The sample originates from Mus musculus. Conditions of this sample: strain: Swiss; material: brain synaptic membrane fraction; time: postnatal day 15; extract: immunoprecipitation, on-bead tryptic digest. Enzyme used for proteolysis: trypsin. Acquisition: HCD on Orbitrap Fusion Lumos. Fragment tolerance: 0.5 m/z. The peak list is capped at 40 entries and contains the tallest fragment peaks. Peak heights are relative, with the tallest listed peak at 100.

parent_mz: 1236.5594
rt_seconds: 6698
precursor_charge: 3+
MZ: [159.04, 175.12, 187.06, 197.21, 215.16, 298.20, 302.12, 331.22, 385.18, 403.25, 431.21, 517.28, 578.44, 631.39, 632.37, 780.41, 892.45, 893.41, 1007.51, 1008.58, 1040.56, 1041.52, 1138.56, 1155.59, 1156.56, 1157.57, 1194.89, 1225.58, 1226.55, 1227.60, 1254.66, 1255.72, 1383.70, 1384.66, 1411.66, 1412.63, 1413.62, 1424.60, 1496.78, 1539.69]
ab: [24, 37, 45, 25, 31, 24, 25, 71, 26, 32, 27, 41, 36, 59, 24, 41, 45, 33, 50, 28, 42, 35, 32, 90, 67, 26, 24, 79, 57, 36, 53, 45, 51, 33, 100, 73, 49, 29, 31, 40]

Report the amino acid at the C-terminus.
Arginine, R.

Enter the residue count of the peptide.
It has 31 residues.

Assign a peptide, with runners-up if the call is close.
1) VFRDFDFLDVELEDGEELQGESMDNFNWGVR (prob. 99%)

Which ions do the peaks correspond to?
ion	m/z
imm. W	159.04
y1	175.12
y3	331.22
b3-H2O	385.18
b3	403.25
y4	517.28
b9²⁺	578.44
y5	631.39
y5 isotope	632.37
b6	780.41
y7	892.45
y7 isotope	893.41
y8	1007.51
y8 isotope	1008.58
b8	1040.56
b8 isotope	1041.52
y9	1138.56
b9	1155.59
b9 isotope	1156.56
y10	1225.58
y10 isotope	1226.55
b10	1254.66
b10 isotope	1255.72
b11	1383.70
b11 isotope	1384.66
y12	1411.66
y12 isotope	1412.63
b12	1496.78
y13	1539.69

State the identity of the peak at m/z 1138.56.
m/z 1138.56 = y9; the last 9 residues (MDNFNWGVR), charge 1+.

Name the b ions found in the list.
b3, b6, b8, b9, b10, b11 and b12.